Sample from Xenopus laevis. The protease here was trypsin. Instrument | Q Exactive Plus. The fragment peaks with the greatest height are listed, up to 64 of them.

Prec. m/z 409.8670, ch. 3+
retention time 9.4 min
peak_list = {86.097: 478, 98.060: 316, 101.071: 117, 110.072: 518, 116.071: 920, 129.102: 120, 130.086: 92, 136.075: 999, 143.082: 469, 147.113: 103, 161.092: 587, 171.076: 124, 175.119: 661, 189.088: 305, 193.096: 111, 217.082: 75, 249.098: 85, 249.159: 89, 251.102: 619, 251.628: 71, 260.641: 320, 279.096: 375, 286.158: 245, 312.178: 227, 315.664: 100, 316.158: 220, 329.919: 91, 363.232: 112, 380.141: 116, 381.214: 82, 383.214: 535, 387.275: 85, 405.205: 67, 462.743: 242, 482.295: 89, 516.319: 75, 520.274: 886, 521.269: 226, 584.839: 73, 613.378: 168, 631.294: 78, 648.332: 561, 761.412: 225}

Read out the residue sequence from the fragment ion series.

For the precursor at m/z 409.8670 in charge state 3+, the neutral mass is 1226.579 Da.

With water plus a proton (19.018) as the starting point, the y ladder from the C-terminus reads:
y1 175.119: +156.101 = R
y2 312.178: +137.059 = H
y3 383.214: +71.036 = A
y4 520.274: +137.060 = H
y5 648.332: +128.058 = Q
y6 761.412: +113.080 = L/I
Difference between MH+ and the last y ion: 466.17 = a gap, not read here

Partial sequence: [466.17 Da]LQHAHR. L stands for leucine or isoleucine, which have the same mass.

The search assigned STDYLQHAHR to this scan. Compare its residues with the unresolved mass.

STDY weighs 466.170, for the gap of 466.17.
The whole peptide comes to 1226.579 Da, against 1226.579 measured.

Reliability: confident
Explained peaks: 86.097 Imm-L/I, 101.071 Imm-Q, 110.072 Imm-H, 136.075 Imm-Y, 161.092 a2, 171.076 b2-H2O, 175.119 y1, 189.088 b2, 217.082 int TD, 251.102 int DY-CO, 260.641 y4^2, 279.096 int DY, 312.178 y2, 316.158 y5-NH3^2, 381.214 y6^2, 383.214 y3, 462.743 y7^2, 520.274 y4, 648.332 y5, 761.412 y6